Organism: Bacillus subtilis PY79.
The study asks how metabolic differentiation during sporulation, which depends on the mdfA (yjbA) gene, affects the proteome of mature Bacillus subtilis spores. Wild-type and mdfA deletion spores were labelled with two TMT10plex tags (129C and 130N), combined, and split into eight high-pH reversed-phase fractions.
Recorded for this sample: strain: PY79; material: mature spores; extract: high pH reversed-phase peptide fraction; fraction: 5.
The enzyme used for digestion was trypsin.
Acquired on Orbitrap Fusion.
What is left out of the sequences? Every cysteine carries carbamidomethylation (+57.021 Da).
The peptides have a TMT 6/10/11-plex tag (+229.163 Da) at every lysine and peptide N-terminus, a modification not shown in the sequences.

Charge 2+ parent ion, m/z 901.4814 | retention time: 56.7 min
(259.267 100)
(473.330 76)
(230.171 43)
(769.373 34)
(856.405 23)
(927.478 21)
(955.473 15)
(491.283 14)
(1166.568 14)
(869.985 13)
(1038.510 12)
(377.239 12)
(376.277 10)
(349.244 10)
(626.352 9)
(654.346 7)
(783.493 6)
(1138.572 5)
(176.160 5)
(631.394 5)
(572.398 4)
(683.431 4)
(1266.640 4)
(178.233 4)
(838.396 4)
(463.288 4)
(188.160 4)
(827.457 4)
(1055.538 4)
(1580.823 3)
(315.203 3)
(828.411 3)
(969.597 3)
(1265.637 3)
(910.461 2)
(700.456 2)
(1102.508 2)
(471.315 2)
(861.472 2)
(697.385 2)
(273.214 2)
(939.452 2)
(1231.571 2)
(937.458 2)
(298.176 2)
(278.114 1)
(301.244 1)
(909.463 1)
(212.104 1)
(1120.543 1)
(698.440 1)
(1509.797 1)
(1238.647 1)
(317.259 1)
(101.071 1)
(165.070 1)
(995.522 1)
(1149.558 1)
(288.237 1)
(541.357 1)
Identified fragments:
m/z 376.277: y(1)
m/z 473.330: y(2)
m/z 572.398: y(3)
m/z 700.456: y(4)
m/z 377.239: b(1)
m/z 491.283: b(2)
m/z 654.346: b(3)
m/z 769.373: b(4)
m/z 856.405: b(5)
m/z 955.473: b(6)
m/z 1102.508: b(7)
m/z 683.431: y(4)-17
m/z 783.493: y(5)-64
m/z 969.597: y(7)-64
m/z 838.396: b(5)-18
m/z 937.458: b(6)-18
m/z 1038.510: b(7)-64
m/z 1166.568: b(8)-64
m/z 1265.637: b(9)-64
m/z 349.244: a(1)
m/z 463.288: a(2)
m/z 626.352: a(3)
m/z 828.411: a(5)
m/z 927.478: a(6)
m/z 278.114: int(NY)
m/z 101.071: imm Q
m/z 230.171: intact tag
m/z 1266.640: b(9)-64 iso1
Sequence: FNYDSVM[Oxidation]QVPK (0.99)
PTMs: oxidation on M7
Elemental formula: C76[13C]8H130N16[15N]2O23S
Monoisotopic mass: 1800.9486 Da
Precursor mass error: -0.2 ppm
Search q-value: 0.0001
From protein: Large ribosomal subunit protein uL5 (rplE, P12877)
Residues: 20-30
Species: Bacillus subtilis
Residues the ladder does not order: none